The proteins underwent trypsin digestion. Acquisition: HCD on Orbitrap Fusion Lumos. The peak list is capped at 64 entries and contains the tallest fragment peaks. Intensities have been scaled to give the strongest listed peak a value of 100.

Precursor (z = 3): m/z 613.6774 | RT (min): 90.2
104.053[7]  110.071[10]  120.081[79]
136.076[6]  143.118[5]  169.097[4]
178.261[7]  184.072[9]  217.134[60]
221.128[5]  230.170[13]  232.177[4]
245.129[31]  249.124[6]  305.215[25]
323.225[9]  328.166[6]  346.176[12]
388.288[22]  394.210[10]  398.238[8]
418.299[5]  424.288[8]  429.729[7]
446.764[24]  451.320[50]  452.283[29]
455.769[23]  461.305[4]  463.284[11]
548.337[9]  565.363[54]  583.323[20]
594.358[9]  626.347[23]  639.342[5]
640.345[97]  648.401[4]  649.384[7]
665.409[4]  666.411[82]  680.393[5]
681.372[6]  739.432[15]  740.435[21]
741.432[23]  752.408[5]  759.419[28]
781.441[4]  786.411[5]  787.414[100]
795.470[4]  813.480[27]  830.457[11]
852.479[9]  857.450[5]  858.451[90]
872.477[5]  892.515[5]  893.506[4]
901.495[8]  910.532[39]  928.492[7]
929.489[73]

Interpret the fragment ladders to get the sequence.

Precursor m/z = 613.6774, charge = 3+, neutral mass = 1838.010 Da.

y series, read from the C-terminus, starting from water plus a proton (19.018):
y1 451.320: +432.302 = K(+304.21)
y2 565.363: +114.043 = N
y3 666.411: +101.048 = T
y4 813.480: +147.069 = F
y5 910.532: +97.052 = P
Intact peptide (MH+) less the final y ion: 928.49 = an unread stretch

b series, reading in from the N-terminus, initial value a proton (1.007):
b1 452.283: +451.276 = F with the terminal +304.21
b2 583.323: +131.040 = M
b3 640.345: +57.022 = G
b4 787.414: +147.069 = F
b5 858.451: +71.037 = A
b6 929.489: +71.038 = A

(+304.21)-FMGFAAPFTNK(+304.21) matches; calculated mass 1838.005 Da.

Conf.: near certain, 99%
Interpreted peaks:
- 787.414: b4
- 640.345: b3
- 858.451: b5
- 666.411: y3
- 120.081: immonium F
- 929.489: b6
- 217.134: int PF-28
- 565.363: y2
- 451.320: y1
- 910.532: y5
- 245.129: int PF
- 452.283: b1
- 759.419: a4
- 813.480: y4
- 305.215: cleaved tag
- 446.764: y5-18^2
- 455.769: y5^2
- 583.323: b2
- 346.176: int PFT
- 830.457: a5
- 548.337: y2-17
- 901.495: a6
- 398.238: y4-18^2
- 424.288: a1
- 649.384: y3-17
- 104.053: immonium M
- 249.124: int FT
- 328.166: int PFT-18
- 892.515: y5-18
- 221.128: int FT-28
- 169.097: int AP
- 795.470: y4-18
- 893.506: y5-17
- 648.401: y3-18